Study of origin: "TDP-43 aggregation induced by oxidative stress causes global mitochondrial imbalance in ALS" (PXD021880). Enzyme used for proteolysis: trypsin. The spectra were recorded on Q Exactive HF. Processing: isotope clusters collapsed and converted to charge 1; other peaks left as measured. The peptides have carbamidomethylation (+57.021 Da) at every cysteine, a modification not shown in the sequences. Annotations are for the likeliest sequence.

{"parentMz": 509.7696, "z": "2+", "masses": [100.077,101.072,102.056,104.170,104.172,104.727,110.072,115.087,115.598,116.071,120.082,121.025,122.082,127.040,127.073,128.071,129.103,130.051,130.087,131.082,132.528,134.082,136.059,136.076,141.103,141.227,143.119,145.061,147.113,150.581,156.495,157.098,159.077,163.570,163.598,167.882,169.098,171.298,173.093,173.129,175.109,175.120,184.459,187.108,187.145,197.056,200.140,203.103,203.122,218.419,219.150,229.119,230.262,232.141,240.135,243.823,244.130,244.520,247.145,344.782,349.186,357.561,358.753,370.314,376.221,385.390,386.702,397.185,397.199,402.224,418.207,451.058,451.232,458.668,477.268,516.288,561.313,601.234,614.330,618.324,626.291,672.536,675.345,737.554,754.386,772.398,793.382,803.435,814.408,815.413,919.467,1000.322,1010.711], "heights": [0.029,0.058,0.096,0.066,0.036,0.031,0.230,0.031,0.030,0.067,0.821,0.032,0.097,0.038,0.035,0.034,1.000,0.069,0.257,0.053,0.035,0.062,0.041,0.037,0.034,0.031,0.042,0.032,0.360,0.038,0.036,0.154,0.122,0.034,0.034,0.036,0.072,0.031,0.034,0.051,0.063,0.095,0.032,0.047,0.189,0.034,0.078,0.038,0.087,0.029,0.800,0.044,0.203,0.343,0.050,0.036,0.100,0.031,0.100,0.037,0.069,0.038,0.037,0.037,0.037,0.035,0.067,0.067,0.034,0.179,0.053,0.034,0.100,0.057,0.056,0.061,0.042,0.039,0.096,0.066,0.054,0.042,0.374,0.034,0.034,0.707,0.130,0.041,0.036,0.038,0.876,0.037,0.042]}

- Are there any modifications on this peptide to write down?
  No, none to report.

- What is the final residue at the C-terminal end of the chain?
  Lysine, symbol K.

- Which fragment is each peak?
  147.113 = y(1) +K; 376.221 = y(3) +TQ; 477.268 = y(4) +T; 614.330 = y(5) +H; 772.398 = y(7) +GT; 386.702 = y(7)++; 919.467 = y(8) +F; 247.145 = b(2) +VF; 129.103 = y(1)-H2O; 130.087 = y(1)-NH3; 349.186 = y(6)-H2O++; 754.386 = y(7)-H2O; 451.232 = y(8)-H2O++; 219.150 = a(2); 131.082 = int. GT-CO; 159.077 = int. GT; 175.109 = int. TT-CO; 203.103 = int. TT; 397.185 = int. GTHT; 101.072 = immonium Q; 110.072 = immonium H; 120.082 = immonium F

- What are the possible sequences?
  VFGTHTTQK
Conf.: 99%

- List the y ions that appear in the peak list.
  y1, y3, y4, y5, y7 and y8.

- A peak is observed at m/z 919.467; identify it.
  You are looking at y(8) at m/z 919.467, which corresponds to the last 8 residues (FGTHTTQK), charge 1+.

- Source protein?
  Kinesin-like protein KIF23 (Kif23, E9Q5G3), residues 78 to 86.